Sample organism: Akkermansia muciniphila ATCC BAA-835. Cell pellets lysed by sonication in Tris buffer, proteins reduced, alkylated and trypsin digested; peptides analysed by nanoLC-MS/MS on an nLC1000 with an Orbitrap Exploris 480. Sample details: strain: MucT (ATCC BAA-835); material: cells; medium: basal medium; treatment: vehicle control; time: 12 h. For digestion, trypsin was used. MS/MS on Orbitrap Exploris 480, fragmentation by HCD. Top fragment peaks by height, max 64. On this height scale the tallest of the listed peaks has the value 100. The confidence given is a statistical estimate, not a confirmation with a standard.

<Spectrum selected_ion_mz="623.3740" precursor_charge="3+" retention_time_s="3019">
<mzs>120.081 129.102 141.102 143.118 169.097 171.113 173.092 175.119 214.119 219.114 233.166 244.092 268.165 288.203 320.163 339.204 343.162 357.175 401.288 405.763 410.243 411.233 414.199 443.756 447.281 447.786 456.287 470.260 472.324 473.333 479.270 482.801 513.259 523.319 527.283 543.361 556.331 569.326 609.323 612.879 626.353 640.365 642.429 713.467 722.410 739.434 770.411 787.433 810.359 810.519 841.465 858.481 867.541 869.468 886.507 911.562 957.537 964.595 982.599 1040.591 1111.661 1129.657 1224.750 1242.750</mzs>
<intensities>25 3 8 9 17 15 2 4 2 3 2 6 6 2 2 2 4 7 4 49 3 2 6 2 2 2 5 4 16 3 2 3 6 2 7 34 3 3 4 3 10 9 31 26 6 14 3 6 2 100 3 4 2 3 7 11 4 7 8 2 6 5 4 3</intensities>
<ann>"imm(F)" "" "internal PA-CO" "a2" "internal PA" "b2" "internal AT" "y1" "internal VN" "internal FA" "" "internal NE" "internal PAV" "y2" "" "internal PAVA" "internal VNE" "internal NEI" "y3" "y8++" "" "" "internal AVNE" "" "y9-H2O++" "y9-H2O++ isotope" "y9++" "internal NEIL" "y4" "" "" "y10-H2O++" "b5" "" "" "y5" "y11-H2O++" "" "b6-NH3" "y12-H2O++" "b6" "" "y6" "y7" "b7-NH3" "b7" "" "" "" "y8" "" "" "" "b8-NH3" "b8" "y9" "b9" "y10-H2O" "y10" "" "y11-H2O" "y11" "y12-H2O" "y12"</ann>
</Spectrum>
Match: VAVNEILFATPAVAAIIR
Reliability: high
Modifications: none
Elemental formula: C87H146N22O23
Matched intensity: 89%
Bond coverage: 14 of 17
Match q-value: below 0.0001
From protein: Twitching motility protein (Amuc_0166, B2ULW6)
Position in protein: 279-296
Organism: Akkermansia muciniphila
Precursor neutral mass: 1867.100 Da
Order taken from the database: V1-A2, V3-E5